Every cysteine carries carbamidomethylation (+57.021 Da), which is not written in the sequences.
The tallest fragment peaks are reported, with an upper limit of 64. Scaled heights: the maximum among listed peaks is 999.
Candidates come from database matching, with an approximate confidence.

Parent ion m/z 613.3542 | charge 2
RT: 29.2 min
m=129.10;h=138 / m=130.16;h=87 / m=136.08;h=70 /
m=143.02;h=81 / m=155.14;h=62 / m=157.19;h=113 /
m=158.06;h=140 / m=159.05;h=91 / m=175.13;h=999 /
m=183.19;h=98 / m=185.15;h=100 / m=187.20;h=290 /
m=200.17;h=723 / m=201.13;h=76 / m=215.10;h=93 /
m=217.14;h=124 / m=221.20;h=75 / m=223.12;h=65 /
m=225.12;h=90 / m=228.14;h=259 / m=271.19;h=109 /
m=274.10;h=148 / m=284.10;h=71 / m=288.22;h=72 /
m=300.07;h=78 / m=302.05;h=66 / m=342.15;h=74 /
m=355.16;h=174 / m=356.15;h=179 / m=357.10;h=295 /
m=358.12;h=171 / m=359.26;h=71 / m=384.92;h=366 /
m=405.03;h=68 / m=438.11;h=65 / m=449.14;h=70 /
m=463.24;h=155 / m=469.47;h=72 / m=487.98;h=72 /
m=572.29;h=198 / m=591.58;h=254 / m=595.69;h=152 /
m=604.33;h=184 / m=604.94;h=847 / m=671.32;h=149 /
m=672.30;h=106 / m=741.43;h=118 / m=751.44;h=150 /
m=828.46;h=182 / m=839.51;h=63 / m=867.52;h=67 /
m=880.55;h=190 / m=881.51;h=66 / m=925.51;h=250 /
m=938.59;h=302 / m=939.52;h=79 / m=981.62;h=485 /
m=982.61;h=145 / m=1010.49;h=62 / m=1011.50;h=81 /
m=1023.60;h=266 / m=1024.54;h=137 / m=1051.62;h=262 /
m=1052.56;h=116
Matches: {"NLTERPGVALR": "99%"}
Chemical formula: C52H92N18O16; Theoretical neutral mass: 1224.6939 Da; Precursor mass error: -0.0 ppm; Bond coverage: 4 of 10; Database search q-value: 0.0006; Neutral mass: 1224.694 Da
Assignments: {"175.13": "y1", "288.22": "y2", "228.14": "b2", "867.52": "b8", "938.59": "b9", "1051.62": "b10", "157.19": "y1-H2O", "158.06": "y1-NH3", "271.19": "y2-NH3", "342.15": "y3-NH3", "880.55": "y8-NH3", "981.62": "y9-NH3", "200.17": "a2", "839.51": "a8", "384.92": "y7 2+ or b7 2+", "751.44": "b7-NH3 or y7-NH3", "604.33": "p-H2O 2+", "881.51": "y8-NH3 iso1", "939.52": "b9 iso1", "982.61": "y9-NH3 iso1", "1052.56": "b10 iso1"}

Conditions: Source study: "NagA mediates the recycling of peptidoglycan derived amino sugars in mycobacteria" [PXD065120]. Sampled organism(s): Mycolicibacterium smegmatis. Experimental condition: material: whole cells; medium: Middlebrook 7H9; time: mid-exponential phase (OD600 0.8); genotype: nagA deletion mutant. Protein cleavage by trypsin. Recorded on Orbitrap Fusion. Fragment masses are of low resolution, good to about 0.5 m/z.